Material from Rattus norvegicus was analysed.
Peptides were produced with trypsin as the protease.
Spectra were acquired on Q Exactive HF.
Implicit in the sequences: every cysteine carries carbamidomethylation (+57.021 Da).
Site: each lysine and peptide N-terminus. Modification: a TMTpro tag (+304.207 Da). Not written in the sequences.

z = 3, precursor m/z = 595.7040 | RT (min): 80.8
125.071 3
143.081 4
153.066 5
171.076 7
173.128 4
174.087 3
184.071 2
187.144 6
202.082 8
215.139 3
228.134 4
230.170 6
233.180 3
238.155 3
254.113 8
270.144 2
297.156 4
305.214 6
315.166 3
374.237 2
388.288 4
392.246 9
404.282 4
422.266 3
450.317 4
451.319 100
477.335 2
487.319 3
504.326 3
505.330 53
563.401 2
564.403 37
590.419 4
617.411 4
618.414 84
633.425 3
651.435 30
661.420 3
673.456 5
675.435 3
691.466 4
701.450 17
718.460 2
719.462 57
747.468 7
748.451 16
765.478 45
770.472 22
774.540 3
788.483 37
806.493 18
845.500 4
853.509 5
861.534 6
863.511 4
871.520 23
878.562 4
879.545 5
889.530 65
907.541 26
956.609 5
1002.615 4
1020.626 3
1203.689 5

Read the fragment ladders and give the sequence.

Since the precursor at m/z 595.7040 has charge 3+, its neutral mass is 1784.090 Da.

The y ions, taken from the C-terminus, build up from water plus a proton (19.018):
y1 451.319: +432.301 = K(+304.21)
y2 564.403: +113.084 = L/I
y3 651.435: +87.032 = S
y4 765.478: +114.043 = N
y5 878.562: +113.084 = L/I
Last y ion to MH+: 906.54 = a stretch of undetermined residues

Start at 1.007 (a proton) and follow the b series from the N-terminus:
b1 392.246: +391.239 = S with the terminal +304.21
b2 505.330: +113.084 = L/I
b3 618.414: +113.084 = L/I
b4 719.462: +101.048 = T
b5 806.493: +87.031 = S
b6 907.541: +101.048 = T
b7 1020.626: +113.085 = L/I

Record: peptide SLLTSTINSIK, matched; mass 1784.090 Da, calculated. The masses do not tell L from I, so that choice is not read from the ladders.

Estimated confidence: 99%
Identified fragments: 174.087 int NS-CO; 184.071 int NS-H2O; 187.144 int LT-CO; 202.082 int NS; 215.139 int LT; 228.134 int IN; 297.156 int INS-H2O; 305.214 cleaved tag; 315.166 int INS; 374.237 y4-H2O²⁺; 392.246 b1; 451.319 y1; 477.335 a2; 487.319 b2-H2O; 505.330 b2; 564.403 y2; 590.419 a3; 618.414 b3; 633.425 y3-H2O; 651.435 y3; 691.466 a4; 701.450 b4-H2O; 719.462 b4; 747.468 y4-H2O; 748.451 y4-NH3; 765.478 y4; 788.483 b5-H2O; 806.493 b5; 861.534 y5-NH3; 878.562 y5; 879.545 a6; 889.530 b6-H2O; 907.541 b6; 1002.615 b7-H2O; 1020.626 b7; 1203.689 b9-H2O